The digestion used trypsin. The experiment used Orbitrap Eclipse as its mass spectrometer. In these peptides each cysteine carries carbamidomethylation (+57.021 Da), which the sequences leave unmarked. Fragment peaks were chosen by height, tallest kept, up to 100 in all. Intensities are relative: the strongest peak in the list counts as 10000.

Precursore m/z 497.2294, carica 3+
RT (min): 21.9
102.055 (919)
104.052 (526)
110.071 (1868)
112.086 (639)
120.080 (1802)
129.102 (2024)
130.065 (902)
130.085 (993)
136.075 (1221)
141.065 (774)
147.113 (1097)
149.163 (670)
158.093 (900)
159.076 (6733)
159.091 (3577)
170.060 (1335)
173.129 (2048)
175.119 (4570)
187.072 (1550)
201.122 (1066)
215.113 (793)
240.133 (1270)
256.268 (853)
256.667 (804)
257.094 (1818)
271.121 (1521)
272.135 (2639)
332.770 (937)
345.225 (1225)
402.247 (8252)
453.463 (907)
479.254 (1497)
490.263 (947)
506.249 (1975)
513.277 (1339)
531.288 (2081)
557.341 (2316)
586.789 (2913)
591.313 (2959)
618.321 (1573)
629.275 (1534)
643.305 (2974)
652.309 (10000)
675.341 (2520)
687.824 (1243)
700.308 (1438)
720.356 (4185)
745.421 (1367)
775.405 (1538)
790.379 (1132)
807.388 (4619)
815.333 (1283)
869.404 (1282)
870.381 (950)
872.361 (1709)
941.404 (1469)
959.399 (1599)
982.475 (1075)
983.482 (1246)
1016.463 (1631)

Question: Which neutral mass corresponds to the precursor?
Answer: Neutral mass = 3 × (m/z − 1.00728) = 1488.666 Da.

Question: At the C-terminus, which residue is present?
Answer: Arginine, R.

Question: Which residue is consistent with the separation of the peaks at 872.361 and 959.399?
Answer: The gap equals 87.038 and corresponds to serine (S), which has a residue mass of 87.032.

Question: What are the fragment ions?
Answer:
m/z 102.055: E immonium
m/z 104.052: M immonium
m/z 112.086: R-NH3 immonium
m/z 158.093: y1-NH3
m/z 159.076: a2
m/z 175.119: y1
m/z 187.072: b2
m/z 345.225: y3
m/z 402.247: y4
m/z 513.277: y5-H2O
m/z 531.288: y5
m/z 586.789: y11++
m/z 618.321: y6
m/z 643.305: y12-H2O++
m/z 652.309: y12++
m/z 675.341: y7
m/z 687.824: y13++
m/z 700.308: b6
m/z 790.379: y8
m/z 815.333: b7
m/z 872.361: b8
m/z 959.399: b9
m/z 1016.463: y10

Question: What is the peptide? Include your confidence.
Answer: DAMRPEDGSEGGIR
Confidence: very strong, 99%

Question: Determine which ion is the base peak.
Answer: Peak m/z 652.309 -> y12++: the last 12 residues (MRPEDGSEGGIR), charge 2+.

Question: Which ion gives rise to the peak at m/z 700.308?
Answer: Assignment for m/z 700.308: b6, i.e. the first 6 residues (DAMRPE), charge 1+.